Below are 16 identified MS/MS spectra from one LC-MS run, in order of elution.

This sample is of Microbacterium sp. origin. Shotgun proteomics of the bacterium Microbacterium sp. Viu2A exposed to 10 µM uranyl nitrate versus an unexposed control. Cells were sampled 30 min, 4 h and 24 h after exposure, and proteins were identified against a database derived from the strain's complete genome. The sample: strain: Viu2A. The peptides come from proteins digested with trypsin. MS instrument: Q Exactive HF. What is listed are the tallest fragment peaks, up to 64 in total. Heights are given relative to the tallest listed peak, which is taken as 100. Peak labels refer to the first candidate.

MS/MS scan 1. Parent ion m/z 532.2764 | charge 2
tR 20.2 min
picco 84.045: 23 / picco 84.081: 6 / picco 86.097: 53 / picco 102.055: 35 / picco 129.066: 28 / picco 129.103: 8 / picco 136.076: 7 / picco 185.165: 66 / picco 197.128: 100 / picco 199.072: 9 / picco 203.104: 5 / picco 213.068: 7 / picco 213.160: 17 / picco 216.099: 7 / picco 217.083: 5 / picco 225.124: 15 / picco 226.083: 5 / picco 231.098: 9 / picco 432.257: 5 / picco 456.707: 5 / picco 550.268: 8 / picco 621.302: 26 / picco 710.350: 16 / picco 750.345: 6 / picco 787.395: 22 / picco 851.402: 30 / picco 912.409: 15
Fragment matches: {"imm E-H2O": 84.045, "imm K-NH3": 84.081, "imm L/I": 86.097, "imm E": 102.055, "y1-H2O": 129.103, "a2": 185.165, "b2": 213.160, "y5": 550.268, "y6": 621.302, "y7": 750.345, "y8-CH4SO": 787.395, "y8": 851.402}
Match: VLTEAAM(+15.99)QGK
Match probability: 90%
PTMs: oxidation on M7; Intensity explained: 56%

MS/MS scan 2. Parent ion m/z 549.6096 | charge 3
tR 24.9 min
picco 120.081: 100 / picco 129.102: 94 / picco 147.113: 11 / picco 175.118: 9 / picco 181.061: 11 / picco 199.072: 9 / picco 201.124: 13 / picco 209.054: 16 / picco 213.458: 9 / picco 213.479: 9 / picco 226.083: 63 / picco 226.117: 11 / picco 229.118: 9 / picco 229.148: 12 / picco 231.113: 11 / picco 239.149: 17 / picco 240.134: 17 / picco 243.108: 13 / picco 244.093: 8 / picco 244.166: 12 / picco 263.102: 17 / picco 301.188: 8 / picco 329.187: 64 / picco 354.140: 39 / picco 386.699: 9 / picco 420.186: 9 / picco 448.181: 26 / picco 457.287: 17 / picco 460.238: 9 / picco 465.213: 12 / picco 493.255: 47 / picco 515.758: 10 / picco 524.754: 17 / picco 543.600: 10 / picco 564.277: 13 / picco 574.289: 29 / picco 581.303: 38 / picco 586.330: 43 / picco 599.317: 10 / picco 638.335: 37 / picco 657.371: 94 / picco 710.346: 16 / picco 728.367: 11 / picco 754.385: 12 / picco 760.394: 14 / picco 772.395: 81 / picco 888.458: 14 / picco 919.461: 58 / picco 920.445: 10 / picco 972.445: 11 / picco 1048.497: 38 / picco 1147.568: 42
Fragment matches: {"imm F": 120.081, "y1-H2O": 129.102, "y1": 147.113, "VE-CO internal": 201.124, "b2-H2O": 226.083, "VE internal": 229.118, "y4 2+": 229.148, "NQ internal": 243.108, "b2": 244.093, "y2": 244.166, "FD internal": 263.102, "y3": 301.188, "y6 2+": 329.187, "b3-H2O": 354.140, "y7 2+": 386.699, "y4": 457.287, "y8 2+": 460.238, "y9-H2O 2+": 515.758, "y9 2+": 524.754, "precursor-H2O 3+": 543.600, "y10 2+": 574.289, "b5-H2O": 581.303, "y5": 586.330, "b5": 599.317, "y11 2+": 638.335, "y6": 657.371, "b6-H2O": 710.346, "b6": 728.367, "y7-H2O": 754.385, "y7": 772.395, "y8": 919.461, "b8-H2O": 972.445, "y9": 1048.497, "y10": 1147.568}
Match: ENQKVEFDAERGPK
Match probability: 99%
PTMs: none; Intensity explained: 80%

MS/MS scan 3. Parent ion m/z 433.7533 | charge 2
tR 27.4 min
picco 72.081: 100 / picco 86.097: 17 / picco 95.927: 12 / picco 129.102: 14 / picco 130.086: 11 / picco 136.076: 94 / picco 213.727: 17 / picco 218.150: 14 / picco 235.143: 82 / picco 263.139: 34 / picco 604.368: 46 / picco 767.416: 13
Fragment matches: {"imm V": 72.081, "y1-H2O": 129.102, "y1-NH3": 130.086, "imm Y": 136.076, "y2": 218.150, "a2": 235.143, "b2": 263.139, "y6": 604.368, "y7": 767.416}
Match: VYVTSVAK
Match probability: 90%
PTMs: none; Intensity explained: 90%

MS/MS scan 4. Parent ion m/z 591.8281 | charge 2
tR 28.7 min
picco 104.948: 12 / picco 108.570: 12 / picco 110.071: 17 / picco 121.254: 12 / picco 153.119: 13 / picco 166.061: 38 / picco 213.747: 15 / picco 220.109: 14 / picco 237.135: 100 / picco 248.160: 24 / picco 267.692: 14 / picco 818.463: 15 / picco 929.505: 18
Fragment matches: {"imm H": 110.071, "b2": 237.135, "y2": 248.160, "y8": 818.463, "y9-NH3": 929.505}
Match: VHQGLATLDTK
Match probability: 90%
PTMs: none; Intensity explained: 57%

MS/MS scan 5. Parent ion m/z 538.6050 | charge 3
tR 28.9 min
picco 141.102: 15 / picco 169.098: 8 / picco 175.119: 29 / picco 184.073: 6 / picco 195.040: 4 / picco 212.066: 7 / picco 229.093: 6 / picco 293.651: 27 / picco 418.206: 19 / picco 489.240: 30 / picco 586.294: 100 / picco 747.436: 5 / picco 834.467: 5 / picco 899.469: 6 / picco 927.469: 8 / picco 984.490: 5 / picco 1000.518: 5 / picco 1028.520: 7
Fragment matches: {"PA-CO internal": 141.102, "PA internal": 169.098, "y1": 175.119, "b2-NH3": 212.066, "b2": 229.093, "y6 2+": 293.651, "y4": 418.206, "y5": 489.240, "y6": 586.294, "a8": 899.469, "b8": 927.469, "a9": 1000.518, "b9": 1028.520}
Match: NNENRVSLTPAGADR
Match probability: 90%
PTMs: none; Intensity explained: 92%

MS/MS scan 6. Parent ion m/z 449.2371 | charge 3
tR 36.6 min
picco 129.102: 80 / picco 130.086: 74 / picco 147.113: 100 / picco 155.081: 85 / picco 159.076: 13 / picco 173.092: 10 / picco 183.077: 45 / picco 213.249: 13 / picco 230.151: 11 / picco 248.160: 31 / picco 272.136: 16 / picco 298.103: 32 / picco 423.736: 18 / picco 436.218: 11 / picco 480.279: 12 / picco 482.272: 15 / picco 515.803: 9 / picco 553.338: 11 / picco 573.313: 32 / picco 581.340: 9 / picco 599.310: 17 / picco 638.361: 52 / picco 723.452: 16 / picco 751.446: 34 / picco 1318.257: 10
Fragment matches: {"y1-H2O": 129.102, "y1-NH3": 130.086, "y1": 147.113, "a2": 173.092, "b2-H2O": 183.077, "y2-H2O": 230.151, "y2": 248.160, "b3-H2O": 298.103, "y7 2+": 423.736, "y8 2+": 480.279, "y9 2+": 515.803, "y10 2+": 573.313}
Match: EADAIAREELTK
Match probability: 99%
PTMs: none; Intensity explained: 60%
Likely also present: RDPLVGLK/2 at m/z 449.28, with b2 272.136, b4 482.272, b5 581.340, b6 638.361, b7 751.446

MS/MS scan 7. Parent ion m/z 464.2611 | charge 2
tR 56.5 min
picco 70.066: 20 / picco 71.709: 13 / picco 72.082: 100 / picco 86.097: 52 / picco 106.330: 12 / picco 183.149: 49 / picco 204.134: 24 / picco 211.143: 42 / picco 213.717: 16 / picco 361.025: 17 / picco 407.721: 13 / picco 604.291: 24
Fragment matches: {"imm P": 70.066, "imm L/I": 86.097, "a2": 183.149, "y2": 204.134, "b2": 211.143, "y8 2+": 407.721, "y6": 604.291}
Match: LPLIDGDGK
Match probability: 99%
PTMs: none; Intensity explained: 59%

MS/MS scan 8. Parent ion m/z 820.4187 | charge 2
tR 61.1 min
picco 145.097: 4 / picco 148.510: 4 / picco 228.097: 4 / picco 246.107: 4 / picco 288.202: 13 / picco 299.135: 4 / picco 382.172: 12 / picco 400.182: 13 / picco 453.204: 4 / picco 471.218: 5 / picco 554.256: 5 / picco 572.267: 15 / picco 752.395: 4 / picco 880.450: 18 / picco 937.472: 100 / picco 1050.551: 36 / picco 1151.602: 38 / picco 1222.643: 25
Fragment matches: {"a2": 145.097, "TSG-H2O internal": 228.097, "TSG internal": 246.107, "y2": 288.202, "b4-H2O": 299.135, "b5-H2O": 400.182, "b6-H2O": 471.218, "b7-H2O": 572.267, "y6": 752.395, "y8": 880.450, "y9": 937.472, "y10": 1050.551, "y11": 1151.602, "y12": 1222.643}
Match: ATSGTATIGGATYAELR
Match probability: 90%
PTMs: none; Intensity explained: 92%

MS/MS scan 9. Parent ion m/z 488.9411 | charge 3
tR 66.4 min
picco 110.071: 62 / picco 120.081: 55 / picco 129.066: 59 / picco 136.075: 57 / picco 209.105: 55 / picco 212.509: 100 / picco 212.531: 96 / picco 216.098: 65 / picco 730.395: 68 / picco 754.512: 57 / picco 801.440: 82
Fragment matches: {"imm H": 110.071, "b2": 216.098, "y6": 730.395, "y7": 801.440}
Match: TNVLVHAGAIWQR
Match probability: 90%
PTMs: none; Intensity explained: 37%

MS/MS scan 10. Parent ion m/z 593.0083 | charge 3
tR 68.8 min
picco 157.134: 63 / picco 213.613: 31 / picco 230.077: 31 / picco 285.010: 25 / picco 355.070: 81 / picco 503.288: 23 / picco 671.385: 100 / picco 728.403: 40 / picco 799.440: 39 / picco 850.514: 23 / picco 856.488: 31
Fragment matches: {"a2": 157.134, "y5": 503.288, "y7": 671.385, "y8": 728.403, "y9": 799.440, "b8": 850.514}
Match: ALDLRAPLQAGPATGAVR
Match probability: 90%
PTMs: none; Intensity explained: 59%

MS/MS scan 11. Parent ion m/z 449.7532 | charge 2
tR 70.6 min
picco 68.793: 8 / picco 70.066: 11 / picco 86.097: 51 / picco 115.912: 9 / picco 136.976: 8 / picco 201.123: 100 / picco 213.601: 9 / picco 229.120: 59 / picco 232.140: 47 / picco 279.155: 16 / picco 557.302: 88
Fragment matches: {"imm P": 70.066, "imm L/I": 86.097, "a2": 201.123, "b2": 229.120, "y2": 232.140, "y5 2+": 279.155, "y5": 557.302}
Match: DLLPIDGR
Match probability: 90%
PTMs: none; Intensity explained: 92%

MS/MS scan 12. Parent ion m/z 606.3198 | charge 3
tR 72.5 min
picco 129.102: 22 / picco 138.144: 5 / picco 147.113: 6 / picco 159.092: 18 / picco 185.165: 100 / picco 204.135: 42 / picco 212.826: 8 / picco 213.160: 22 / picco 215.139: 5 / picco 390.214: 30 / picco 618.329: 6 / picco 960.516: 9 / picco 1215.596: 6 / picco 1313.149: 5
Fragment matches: {"y1-H2O": 129.102, "y1": 147.113, "imm W": 159.092, "a2": 185.165, "y2": 204.135, "b2": 213.160, "IT internal": 215.139, "y3": 390.214, "y5": 618.329, "y8": 960.516}
Match: VITNDGGSIDKVDIWGK
Match probability: 90%
PTMs: none; Intensity explained: 91%

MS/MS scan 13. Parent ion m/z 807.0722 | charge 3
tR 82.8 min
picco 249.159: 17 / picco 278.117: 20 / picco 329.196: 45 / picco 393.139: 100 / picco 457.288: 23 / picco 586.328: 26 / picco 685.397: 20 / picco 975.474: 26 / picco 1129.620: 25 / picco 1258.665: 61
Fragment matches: {"b2": 278.117, "y3": 329.196, "b3": 393.139, "y4": 457.288, "y5": 586.328, "y6": 685.397, "y10": 1129.620, "y11": 1258.665}
Match: YNDIQIGDEIETTELVEKPRG
Match probability: 90%
PTMs: none; Intensity explained: 88%

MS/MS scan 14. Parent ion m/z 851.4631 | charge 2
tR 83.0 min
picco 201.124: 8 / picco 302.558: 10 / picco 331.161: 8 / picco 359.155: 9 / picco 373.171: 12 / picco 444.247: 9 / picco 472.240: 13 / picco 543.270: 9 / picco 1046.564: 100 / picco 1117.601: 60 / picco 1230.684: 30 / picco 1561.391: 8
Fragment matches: {"b2": 201.124, "SGDV internal": 359.155, "b4": 373.171, "a5": 444.247, "b5": 472.240, "y8": 1046.564, "y9": 1117.601, "y10": 1230.684}
Match: ISGDVIAPYQQEIIR
Match probability: 90%
PTMs: none; Intensity explained: 88%

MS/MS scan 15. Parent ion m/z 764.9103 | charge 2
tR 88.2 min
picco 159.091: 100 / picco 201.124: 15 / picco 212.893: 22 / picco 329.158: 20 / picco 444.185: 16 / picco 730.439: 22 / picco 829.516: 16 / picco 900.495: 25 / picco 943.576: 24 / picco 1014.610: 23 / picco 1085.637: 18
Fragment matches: {"imm W": 159.091, "y2-NH3": 201.124, "b4": 444.185, "y8": 730.439, "y9": 829.516, "y10": 943.576, "y11": 1014.610, "y12": 1085.637}
Match: ADAWAANVTGVAALAK
Match probability: 90%
PTMs: none; Intensity explained: 78%

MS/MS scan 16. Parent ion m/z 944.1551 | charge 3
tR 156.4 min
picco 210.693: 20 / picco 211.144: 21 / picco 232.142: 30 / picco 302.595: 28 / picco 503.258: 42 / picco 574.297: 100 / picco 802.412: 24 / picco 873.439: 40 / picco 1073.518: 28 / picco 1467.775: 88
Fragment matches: {"PL internal": 211.144, "y2": 232.142, "y5": 503.258, "y6": 574.297, "y8": 802.412, "y9": 873.439, "y11": 1073.518, "y15": 1467.775}
Match: DGTDVTLLAYGASVPLALEAAEVAAAEGR
Match probability: 90%
PTMs: none; Intensity explained: 89%